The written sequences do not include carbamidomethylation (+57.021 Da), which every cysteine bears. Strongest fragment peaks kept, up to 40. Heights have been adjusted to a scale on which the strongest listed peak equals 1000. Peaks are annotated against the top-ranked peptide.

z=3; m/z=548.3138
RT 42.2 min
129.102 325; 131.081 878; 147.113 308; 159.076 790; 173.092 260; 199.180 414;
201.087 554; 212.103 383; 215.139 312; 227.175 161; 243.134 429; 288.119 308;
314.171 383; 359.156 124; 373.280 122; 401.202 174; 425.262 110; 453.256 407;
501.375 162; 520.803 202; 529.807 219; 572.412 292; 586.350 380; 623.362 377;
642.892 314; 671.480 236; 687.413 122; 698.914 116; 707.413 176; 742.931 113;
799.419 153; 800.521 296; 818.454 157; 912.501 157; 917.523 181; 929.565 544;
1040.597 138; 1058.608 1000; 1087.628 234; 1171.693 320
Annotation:
ion	m/z
y1-H2O+	129.102
a2+	131.081
y1+	147.113
b2+	159.076
internal AE-CO	173.092
internal LI-CO	199.180
internal AE	201.087
b3-H2O+	212.103
internal EL-CO	215.139
internal LI	227.175
internal EL	243.134
internal SAE	288.119
internal AEL	314.171
b4+	359.156
y3+	373.280
internal SAEL	401.202
y4+	501.375
y9-H2O++	520.803
y9++	529.807
y5+	572.412
y10++	586.350
y11++	642.892
y6+	671.480
y12++	707.413
y13++	742.931
y7+	800.521
y8+	929.565
y9-H2O+	1040.597
y9+	1058.608
y10+	1171.693
Assignment: ASAELIEEEVAKLLK
Est. probability: 99%
Modified residues: none
Chemical formula: C73H127N17O25
Precursor error: +0.4 ppm
Intensity explained: 84%
Cleavages seen: 12 of 14
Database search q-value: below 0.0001
Protein match: Histidine--tRNA ligase, cytoplasmic (HARS1, P12081)
Position in protein: 26-40
Organism: Homo sapiens
Precursor neutral mass: 1641.920 Da

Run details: The sample derives from Homo sapiens. The peptides result from digestion with trypsin. The fragments were produced by HCD.